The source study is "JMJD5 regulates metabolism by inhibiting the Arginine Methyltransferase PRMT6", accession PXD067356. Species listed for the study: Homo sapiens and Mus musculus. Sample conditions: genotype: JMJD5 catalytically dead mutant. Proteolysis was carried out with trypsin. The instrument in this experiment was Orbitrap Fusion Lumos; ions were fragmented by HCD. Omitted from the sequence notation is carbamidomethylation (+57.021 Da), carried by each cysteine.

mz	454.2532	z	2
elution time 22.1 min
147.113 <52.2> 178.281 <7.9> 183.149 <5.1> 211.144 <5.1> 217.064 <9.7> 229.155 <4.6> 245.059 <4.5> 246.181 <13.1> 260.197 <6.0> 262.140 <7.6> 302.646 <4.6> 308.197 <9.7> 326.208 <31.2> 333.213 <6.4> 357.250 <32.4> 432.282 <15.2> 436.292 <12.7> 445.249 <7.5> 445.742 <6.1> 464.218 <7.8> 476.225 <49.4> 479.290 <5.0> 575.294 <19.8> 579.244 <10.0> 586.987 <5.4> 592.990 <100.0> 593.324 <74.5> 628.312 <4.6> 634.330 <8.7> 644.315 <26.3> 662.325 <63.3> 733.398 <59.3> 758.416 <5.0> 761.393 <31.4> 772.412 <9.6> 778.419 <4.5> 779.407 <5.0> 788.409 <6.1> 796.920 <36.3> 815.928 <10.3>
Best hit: RFGDVSVK - very strong, 99%
Molecular formula: C40H66N12O12
Theoretical neutral mass: 906.4923 Da
Mass error: -0.5 ppm
Matched intensity: 46%
Residues the ladder does not order: R1-D4
Interpreted peaks: 662.325: b_6, 733.398: a_7, 147.113: y_1, 476.225: b_4, 761.393: b_7, 644.315: b_6-H2O, 575.294: b_5, 432.282: y_4, 246.181: y_2, 634.330: a_6, 445.249: prec-H2O(2+), 333.213: y_3, 445.742: prec-NH3(2+), 229.155: y_2-NH3